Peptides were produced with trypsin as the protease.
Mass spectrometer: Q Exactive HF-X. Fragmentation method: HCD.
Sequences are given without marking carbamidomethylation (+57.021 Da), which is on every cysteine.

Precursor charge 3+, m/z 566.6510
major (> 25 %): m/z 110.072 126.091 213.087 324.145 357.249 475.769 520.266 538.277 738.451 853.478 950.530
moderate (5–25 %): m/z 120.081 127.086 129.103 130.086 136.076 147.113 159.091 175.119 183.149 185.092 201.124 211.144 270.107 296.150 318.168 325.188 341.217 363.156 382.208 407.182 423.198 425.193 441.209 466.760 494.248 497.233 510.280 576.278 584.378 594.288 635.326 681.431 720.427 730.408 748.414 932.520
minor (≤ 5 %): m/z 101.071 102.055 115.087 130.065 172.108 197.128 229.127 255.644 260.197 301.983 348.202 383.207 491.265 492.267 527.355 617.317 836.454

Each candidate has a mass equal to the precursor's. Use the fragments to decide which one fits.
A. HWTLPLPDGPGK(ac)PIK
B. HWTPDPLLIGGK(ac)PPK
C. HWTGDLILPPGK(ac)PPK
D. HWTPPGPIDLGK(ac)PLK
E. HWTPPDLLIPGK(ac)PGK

The answer is A, HWTLPLPDGPGK(ac)PIK. Matched b and y fragment ions: 17 for A, 5 for B, 4 for C, 7 for D and 4 for E.

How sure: 0.99
Fragment matches:
110.072,immonium H
126.091,immonium K(ac)-NH3
129.103,y1-H2O
130.086,y1-NH3
147.113,y1
159.091,immonium W
183.149,int LP-CO
185.092,int PD-CO
211.144,int LP
213.087,int PD
260.197,y2
270.107,int PDG
296.150,a2
318.168,b5(2+)
324.145,b2
325.188,int PGK(ac)
341.217,y6(2+)
357.249,y3
382.208,int GPGK(ac)
407.182,b3-H2O
425.193,b3
466.760,y9-H2O(2+)
475.769,y9(2+)
510.280,a4
520.266,b4-H2O
527.355,y4
538.277,b4
584.378,y5
594.288,int PDGPGK(ac)
617.317,b5-H2O
635.326,b5
681.431,y6
730.408,b6-H2O
738.451,y7
748.414,b6
836.454,y8-NH3
853.478,y8
932.520,y9-H2O
950.530,y9